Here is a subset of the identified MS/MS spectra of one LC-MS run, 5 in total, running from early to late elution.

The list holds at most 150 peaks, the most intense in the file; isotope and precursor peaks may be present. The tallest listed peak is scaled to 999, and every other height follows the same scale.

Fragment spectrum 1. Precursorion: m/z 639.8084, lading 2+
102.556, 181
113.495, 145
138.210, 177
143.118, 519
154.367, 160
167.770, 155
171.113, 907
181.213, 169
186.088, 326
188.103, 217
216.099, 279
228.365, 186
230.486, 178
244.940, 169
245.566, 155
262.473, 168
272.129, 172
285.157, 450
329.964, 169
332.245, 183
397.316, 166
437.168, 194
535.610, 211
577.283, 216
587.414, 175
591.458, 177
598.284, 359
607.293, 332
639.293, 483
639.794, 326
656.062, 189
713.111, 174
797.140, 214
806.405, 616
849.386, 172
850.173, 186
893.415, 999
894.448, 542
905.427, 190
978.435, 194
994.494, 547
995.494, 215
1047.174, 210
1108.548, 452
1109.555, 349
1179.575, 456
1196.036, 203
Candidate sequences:
1. VANTSTQTM(ox)GPR	0.90
Annotated peaks: 577.283 is y5, 893.415 is y8, 171.113 is b2, 285.157 is b3, 143.118 is a2

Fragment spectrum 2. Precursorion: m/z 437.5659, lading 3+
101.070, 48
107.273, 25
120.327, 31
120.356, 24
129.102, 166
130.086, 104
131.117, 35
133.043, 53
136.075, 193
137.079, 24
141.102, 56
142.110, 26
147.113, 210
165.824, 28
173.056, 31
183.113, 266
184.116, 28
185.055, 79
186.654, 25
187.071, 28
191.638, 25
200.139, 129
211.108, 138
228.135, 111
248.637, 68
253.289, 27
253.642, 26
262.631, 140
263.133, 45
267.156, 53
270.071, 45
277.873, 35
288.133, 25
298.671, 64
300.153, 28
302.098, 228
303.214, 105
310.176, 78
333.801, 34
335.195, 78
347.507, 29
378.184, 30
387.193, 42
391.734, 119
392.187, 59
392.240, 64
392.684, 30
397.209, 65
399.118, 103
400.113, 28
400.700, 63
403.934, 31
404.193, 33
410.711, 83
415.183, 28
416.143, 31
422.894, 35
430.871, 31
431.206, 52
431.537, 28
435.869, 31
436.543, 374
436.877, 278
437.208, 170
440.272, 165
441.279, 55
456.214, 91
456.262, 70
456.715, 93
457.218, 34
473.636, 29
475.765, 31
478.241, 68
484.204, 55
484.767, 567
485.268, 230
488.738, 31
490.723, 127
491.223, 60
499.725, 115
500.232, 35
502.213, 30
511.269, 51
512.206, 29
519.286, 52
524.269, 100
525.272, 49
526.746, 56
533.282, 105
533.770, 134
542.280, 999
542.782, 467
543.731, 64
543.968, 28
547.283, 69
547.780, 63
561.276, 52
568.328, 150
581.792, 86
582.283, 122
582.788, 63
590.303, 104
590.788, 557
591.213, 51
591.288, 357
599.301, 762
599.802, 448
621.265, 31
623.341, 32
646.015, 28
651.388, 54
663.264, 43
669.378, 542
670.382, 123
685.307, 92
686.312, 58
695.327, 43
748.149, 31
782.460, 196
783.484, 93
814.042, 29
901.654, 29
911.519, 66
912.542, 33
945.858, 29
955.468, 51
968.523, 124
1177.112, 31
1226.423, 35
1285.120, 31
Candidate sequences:
1. LNN(deam)GEITQHRK	0.99
Annotated peaks: 147.113 is y1, 303.214 is y2, 440.272 is y3, 568.328 is y4, 669.378 is y5, 335.195 is y5++, 782.460 is y6, 391.734 is y6++, 911.519 is y7, 456.262 is y7++, 968.523 is y8, 484.767 is y8++, 542.280 is y9++, 599.301 is y10++, 228.135 is b2, 129.102 is y1-H2O, 130.086 is y1-NH3, 475.765 is y8-H2O++, 533.282 is y9-H2O++, 533.770 is y9-NH3++, 590.303 is y10-H2O++, 590.788 is y10-NH3++, 211.108 is b2-NH3, 512.206 is b5-NH3, 200.139 is a2, 173.056 is int. N(deam)G, 187.071 is int. GE, 300.153 is int. GEI, 302.098 is int. N(deam)GE, 415.183 is int. N(deam)GEI, 416.143 is int. NN(deam)GE, 101.070 is immonium Q, 441.279 is y3 isotope, 485.268 is y8++ isotope, 542.782 is y9++ isotope, 591.288 is y10-NH3++ isotope, 599.802 is y10++ isotope, 670.382 is y5 isotope

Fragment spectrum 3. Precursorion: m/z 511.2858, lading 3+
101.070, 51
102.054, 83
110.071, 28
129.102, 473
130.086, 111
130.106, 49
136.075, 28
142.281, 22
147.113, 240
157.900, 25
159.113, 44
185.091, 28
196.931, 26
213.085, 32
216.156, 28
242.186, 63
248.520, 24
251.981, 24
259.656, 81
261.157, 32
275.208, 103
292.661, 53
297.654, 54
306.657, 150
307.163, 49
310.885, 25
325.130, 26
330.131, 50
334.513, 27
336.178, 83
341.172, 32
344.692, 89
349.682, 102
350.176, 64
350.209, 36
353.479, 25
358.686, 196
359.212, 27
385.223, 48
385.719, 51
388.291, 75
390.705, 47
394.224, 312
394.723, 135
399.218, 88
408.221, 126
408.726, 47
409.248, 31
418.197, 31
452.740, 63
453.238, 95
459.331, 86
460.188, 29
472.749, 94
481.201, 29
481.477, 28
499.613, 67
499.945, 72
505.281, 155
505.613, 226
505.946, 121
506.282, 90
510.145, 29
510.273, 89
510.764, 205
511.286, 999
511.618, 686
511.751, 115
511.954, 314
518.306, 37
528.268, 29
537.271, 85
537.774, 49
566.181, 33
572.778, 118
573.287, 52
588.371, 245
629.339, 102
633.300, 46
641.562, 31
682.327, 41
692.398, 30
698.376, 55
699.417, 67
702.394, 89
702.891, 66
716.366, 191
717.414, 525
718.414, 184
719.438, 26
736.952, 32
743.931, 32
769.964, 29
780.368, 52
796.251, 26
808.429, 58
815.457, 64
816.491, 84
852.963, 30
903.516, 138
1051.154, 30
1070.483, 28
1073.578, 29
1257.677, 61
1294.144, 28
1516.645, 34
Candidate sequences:
1. KRESQSVEEALKK	0.99
Annotated peaks: 147.113 is y1, 275.208 is y2, 388.291 is y3, 459.331 is y4, 588.371 is y5, 717.414 is y6, 359.212 is y6++, 816.491 is y7, 903.516 is y8, 629.339 is b5, 716.366 is b6, 358.686 is b6++, 408.221 is b7++, 472.749 is b8++, 537.271 is b9++, 572.778 is b10++, 129.102 is y1-H2O, 130.086 is y1-NH3, 699.417 is y6-H2O, 350.209 is y6-H2O++, 306.657 is b5-NH3++, 349.682 is b6-H2O++, 350.176 is b6-NH3++, 399.218 is b7-H2O++, 528.268 is b9-H2O++, 505.281 is precursor-H2O+++, 505.613 is precursor-NH3+++, 511.286 is precursor+++, 242.186 is int. LK, 330.131 is int. EEA, 101.070 is immonium Q, 102.054 is immonium E, 130.106 is y1-H2O isotope, 408.726 is b7++ isotope, 505.946 is precursor-NH3+++ isotope, 506.282 is precursor-NH3+++ 2nd isotope, 511.618 is precursor+++ isotope, 511.954 is precursor+++ 2nd isotope, 537.774 is b9++ isotope, 718.414 is y6 isotope

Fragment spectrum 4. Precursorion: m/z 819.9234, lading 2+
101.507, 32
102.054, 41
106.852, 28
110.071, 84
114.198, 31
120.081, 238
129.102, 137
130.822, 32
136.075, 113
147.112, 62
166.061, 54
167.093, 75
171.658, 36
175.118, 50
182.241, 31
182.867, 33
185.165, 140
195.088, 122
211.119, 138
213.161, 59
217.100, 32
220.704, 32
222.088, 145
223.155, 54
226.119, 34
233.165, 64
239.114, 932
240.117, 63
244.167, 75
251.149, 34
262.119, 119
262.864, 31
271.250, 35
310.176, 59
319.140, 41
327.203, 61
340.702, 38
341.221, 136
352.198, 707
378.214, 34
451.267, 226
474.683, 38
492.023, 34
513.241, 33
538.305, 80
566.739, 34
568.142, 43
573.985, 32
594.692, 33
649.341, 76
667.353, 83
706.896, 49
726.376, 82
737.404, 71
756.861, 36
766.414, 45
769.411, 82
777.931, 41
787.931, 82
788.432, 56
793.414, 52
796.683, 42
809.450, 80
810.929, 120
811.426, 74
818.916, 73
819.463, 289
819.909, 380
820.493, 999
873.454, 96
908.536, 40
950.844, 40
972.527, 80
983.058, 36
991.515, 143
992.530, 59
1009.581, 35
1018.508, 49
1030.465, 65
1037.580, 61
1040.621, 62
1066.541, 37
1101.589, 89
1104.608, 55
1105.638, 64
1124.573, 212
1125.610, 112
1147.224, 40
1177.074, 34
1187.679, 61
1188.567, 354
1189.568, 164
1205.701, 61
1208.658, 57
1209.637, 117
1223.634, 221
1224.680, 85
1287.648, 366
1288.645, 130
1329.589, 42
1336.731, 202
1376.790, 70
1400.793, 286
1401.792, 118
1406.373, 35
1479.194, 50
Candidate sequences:
1. THLVSEVFGIAM(ox)YR	0.98
Annotated peaks: 175.118 is y1, 726.376 is y6, 1188.567 is y10, 1287.648 is y11, 769.411 is y13++, 239.114 is b2, 352.198 is b3, 451.267 is b4, 538.305 is b5, 667.353 is b6, 766.414 is b7, 1124.573 is y10-CH4SO, 1336.731 is y12-CH4SO, 649.341 is b6-H2O, 211.119 is a2, 810.929 is precursor-H2O++, 102.054 is immonium E, 110.071 is immonium H, 120.081 is immonium F, 136.075 is immonium Y, 240.117 is b2 isotope, 811.426 is precursor-H2O++ isotope, 1189.568 is y10 isotope, 1288.645 is y11 isotope

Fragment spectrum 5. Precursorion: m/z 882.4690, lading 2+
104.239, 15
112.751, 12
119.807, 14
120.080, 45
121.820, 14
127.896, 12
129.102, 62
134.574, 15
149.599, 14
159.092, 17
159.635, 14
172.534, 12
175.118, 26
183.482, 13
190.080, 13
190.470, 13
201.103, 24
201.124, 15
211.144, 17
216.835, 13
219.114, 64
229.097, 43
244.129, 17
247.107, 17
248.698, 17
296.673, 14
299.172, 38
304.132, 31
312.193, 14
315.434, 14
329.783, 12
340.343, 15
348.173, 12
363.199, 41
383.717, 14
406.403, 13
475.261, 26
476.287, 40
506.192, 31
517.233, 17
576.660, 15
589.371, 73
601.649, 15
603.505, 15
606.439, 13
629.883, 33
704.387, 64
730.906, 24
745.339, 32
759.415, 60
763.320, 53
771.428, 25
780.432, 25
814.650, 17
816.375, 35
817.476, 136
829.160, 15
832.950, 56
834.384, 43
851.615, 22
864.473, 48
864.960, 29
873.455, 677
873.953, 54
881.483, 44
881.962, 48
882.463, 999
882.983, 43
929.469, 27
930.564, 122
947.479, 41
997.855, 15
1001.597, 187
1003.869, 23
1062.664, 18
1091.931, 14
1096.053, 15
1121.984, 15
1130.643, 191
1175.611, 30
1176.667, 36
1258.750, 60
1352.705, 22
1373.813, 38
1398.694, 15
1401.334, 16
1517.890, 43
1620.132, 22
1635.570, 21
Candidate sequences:
1. (ac)-GFGSDKEAILDIITSR	0.90
Annotated peaks: 175.118 is y1, 363.199 is y3, 476.287 is y4, 589.371 is y5, 704.387 is y6, 817.476 is y7, 930.564 is y8, 1001.597 is y9, 1130.643 is y10, 1258.750 is y11, 629.883 is y11++, 730.906 is y13++, 759.415 is y14++, 832.950 is y15++, 247.107 is b2, 304.132 is b3, 506.192 is b5, 763.320 is b7, 229.097 is b2-H2O, 219.114 is a2, 873.455 is precursor-H2O++, 882.463 is precursor++, 244.129 is int. DK, 120.080 is immonium F, 873.953 is precursor-H2O++ isotope

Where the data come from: Species: Homo sapiens. Peptides were produced with trypsin as the protease. How were the ions fragmented? By HCD.